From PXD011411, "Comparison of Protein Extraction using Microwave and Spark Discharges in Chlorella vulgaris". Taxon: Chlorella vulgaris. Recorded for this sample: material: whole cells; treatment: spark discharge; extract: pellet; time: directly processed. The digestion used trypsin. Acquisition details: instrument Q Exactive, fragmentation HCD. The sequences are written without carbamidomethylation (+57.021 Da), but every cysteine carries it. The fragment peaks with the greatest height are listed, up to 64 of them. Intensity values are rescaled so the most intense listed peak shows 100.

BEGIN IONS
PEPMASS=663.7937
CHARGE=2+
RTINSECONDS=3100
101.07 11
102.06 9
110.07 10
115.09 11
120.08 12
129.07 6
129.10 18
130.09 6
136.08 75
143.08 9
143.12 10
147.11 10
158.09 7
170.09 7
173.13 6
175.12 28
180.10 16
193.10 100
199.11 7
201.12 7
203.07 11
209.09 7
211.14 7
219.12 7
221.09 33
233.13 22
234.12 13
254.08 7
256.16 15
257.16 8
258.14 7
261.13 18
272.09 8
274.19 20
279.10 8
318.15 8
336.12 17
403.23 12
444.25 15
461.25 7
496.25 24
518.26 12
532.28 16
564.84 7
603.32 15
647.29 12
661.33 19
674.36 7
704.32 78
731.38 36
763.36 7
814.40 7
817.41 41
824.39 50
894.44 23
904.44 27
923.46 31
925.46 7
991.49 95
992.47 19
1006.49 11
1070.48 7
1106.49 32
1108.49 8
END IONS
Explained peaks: 102.06 -> E immonium; 136.08 -> Y immonium; 158.09 -> y1-NH3+; 173.13 -> internal-SL-CO; 175.12 -> y1+; 193.10 -> a2+; 201.12 -> internal-SL; 203.07 -> internal-DS; 221.09 -> b2+; 257.16 -> y2-NH3+; 258.14 -> internal-SLG; 274.19 -> y2+; 279.10 -> internal-YD; 336.12 -> b3+; 403.23 -> y3+; 518.26 -> y4+; 647.29 -> y5+; 704.32 -> y6+; 817.41 -> y7+; 904.44 -> y8+; 1106.49 -> y10+
Candidate peptides:
  GYDSSLGEDEVR [high]
Mods: none
Formula: C54H83N15O24
Intensity explained: 45%
Backbone bonds with an ion: 10 of 11
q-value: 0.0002
Order not fixed by the main ion series: G1-Y2